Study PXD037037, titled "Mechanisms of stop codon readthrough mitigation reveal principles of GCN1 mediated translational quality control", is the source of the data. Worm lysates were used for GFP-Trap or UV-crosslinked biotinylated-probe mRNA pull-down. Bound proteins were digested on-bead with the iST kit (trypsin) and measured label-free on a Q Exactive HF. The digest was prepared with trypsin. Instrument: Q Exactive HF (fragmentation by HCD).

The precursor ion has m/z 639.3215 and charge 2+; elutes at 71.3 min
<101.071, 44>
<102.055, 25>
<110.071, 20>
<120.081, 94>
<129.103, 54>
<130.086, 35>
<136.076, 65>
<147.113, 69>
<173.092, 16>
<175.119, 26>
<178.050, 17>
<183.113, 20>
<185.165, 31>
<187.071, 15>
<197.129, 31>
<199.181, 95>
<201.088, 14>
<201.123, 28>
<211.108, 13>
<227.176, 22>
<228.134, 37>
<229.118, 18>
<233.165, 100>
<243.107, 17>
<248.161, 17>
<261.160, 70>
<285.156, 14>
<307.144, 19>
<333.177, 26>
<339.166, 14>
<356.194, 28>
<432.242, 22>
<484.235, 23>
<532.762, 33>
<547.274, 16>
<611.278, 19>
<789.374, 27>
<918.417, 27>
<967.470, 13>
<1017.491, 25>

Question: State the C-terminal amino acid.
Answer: Lysine (K)

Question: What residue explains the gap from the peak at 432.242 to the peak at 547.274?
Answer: The spacing of 115.032 matches aspartate (D), whose residue mass is 115.027.

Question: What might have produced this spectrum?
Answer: FLVENGADVGEK
Conf.: secure, 99%

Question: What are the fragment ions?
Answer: 233.17 = a2, 120.08 = imm. F, 261.16 = b2, 147.11 = y1, 129.10 = y1-H2O, 130.09 = y1-NH3, 918.42 = y9, 789.37 = y8, 333.18 = y3, 102.06 = imm. E, 1017.49 = y10, 432.24 = y4, 243.11 = NGA internal, 547.27 = y5

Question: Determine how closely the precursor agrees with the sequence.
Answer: The error is -1.2 ppm relative to the theoretical m/z of 639.3222.

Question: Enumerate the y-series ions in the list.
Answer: y1, y3, y4, y5, y8, y9 and y10.

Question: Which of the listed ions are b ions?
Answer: b2.